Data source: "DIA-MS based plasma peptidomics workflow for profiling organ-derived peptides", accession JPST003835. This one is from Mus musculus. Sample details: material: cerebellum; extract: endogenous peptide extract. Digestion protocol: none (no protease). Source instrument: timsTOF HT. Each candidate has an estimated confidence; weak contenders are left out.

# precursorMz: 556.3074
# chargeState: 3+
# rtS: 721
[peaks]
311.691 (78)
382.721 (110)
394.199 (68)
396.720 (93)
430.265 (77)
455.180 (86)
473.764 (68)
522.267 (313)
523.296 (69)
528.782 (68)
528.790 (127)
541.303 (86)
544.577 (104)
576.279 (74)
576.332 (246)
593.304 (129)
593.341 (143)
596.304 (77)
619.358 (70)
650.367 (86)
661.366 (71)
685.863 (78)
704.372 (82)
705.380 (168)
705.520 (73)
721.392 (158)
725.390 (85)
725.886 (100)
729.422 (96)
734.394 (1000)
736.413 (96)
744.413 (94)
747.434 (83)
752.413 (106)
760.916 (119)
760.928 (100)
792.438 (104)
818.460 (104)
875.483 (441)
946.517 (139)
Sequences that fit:
  AKPPAQQAGLEKTSLQ	99%
Modifications: none; Formula: C72H123N21O24; Error: -2.8 ppm; Share of listed intensity explained: 71%; Cleavages seen: 10 of 15; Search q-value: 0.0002; Source protein: Protein piccolo (Pclo, Q9QYX7); Precursor neutral mass: 1665.900 Da
Peak labels:
396.720: b8²⁺
430.265: internal KTSL
473.764: y9²⁺
522.267: internal PPAQQ
528.790: y10-H2O²⁺
576.332: y5
593.304: y11-NH3²⁺
593.341: b6
685.863: y13²⁺
704.372: b14²⁺
705.380: y6
721.392: b7
725.390: y14-H2O²⁺
725.886: y14-NH3²⁺
734.394: y14²⁺
752.413: b15-NH3²⁺
760.928: b15²⁺
792.438: b8
818.460: y7
875.483: y8
946.517: y9